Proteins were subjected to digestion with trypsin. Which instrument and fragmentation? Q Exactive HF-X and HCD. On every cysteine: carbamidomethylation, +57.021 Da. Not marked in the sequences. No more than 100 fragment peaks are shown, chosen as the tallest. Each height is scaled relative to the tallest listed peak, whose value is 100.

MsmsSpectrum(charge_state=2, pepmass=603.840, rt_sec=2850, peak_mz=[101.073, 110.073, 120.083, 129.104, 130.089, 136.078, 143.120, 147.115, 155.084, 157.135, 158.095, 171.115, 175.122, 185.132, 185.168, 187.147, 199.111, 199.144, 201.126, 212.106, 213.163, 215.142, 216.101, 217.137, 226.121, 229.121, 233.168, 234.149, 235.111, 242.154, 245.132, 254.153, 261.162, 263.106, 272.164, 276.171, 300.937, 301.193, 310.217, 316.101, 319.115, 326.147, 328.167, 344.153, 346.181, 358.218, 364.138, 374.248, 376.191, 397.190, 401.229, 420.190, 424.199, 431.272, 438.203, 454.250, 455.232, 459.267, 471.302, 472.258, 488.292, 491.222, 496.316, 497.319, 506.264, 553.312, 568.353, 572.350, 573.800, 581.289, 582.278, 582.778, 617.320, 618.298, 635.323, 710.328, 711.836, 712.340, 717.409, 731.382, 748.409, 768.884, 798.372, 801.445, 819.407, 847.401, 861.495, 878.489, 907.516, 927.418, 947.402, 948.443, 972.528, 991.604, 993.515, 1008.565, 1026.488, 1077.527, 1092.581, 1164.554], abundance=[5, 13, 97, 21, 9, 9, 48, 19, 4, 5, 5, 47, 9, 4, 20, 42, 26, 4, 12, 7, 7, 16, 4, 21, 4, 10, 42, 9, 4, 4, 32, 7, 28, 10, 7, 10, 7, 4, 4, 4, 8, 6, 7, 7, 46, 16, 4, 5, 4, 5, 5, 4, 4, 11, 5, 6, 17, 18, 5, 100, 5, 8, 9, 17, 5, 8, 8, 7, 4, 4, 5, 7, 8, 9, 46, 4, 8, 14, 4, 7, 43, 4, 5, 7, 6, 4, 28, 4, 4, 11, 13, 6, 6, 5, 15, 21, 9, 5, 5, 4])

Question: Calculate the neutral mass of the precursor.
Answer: In daltons, 1205.665, from (m/z − 1.00728) × 2.

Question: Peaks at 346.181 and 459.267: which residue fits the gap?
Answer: The residue mass of leucine or isoleucine (L/I) is 113.084, which matches the gap of 113.086.

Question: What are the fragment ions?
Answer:
- y1, 147.115
- y2, 261.162
- y4, 472.258
- y5, 635.323
- y6, 748.409
- y7, 861.495
- y8, 1008.565
- y9^2+, 553.312
- b2, 199.111
- b3, 346.181
- b4, 459.267
- b5, 572.350
- y1-H2O, 129.104
- y1-NH3, 130.089
- y4-H2O, 454.250
- y4-NH3, 455.232
- y5-NH3, 618.298
- y6-NH3, 731.382
- b3-H2O, 328.167
- b6-H2O, 717.409
- a2, 171.115
- a4, 431.272
- internal-PN, 212.106
- internal-PF-CO, 217.137
- internal-PF, 245.132
- internal-PFI, 358.218
- internal-FII, 374.248
- internal-PFII, 471.302
- imm F, 120.083
- imm Y, 136.078

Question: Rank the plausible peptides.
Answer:
  TPFIIYPNNK | very high, 99%
Probable second peptide in the scan: GITISTAHVEYETETR [z=3] - y1 175.122, b3 272.164, y2 276.171, y4 506.264, y6 798.372, y7 927.418, y8 1026.488